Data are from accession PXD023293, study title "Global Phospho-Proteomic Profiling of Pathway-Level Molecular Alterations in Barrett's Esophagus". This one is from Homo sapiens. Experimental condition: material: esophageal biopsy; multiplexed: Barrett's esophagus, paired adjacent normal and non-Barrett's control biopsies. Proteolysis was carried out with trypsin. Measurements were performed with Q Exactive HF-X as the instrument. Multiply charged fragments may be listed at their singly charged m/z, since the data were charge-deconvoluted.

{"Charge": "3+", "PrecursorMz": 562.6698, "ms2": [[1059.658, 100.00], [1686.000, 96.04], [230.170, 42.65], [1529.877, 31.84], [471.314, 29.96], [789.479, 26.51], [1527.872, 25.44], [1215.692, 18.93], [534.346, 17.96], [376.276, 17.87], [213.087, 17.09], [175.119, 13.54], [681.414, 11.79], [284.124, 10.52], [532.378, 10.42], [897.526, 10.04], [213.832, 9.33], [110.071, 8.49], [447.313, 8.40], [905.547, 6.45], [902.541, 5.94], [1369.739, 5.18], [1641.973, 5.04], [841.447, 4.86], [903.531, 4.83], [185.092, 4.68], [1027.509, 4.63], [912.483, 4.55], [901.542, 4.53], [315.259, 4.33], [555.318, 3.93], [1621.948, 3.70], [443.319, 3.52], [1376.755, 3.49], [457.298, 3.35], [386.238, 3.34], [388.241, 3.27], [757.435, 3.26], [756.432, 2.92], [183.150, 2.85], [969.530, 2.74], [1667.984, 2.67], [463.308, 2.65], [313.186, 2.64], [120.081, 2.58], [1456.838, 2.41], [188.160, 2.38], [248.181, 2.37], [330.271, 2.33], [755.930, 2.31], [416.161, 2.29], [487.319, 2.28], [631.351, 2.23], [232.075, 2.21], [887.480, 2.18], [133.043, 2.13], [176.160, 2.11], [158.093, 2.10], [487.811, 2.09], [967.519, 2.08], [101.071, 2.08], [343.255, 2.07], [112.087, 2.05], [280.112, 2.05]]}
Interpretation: (+42.01)-AK(+229.16)PLTDQEK(+229.16)R
Estimated probability: 90%
Modifications: acetylation on the N-terminus, a TMT 6/10/11-plex tag on K2 and a TMT 6/10/11-plex tag on K9
Mass error: -0.1 ppm
Source protein: Glycogen phosphorylase, liver form (PYGL, P06737)
Location: 2-11
Organism: Homo sapiens
Neutral mass: 1684.988 Da
Fragment annotation: y1 = 175.119, y2 = 532.378, y4 = 789.479, y8 = 1215.692, b2 = 471.314, b6 = 897.526, y1-17 = 158.093, y4-18^2 = 386.238, y5-17 = 887.480, a2 = 443.319, precursor = 1686.000, immonium Q = 101.071, immonium R-17 = 112.087, intact tag = 230.170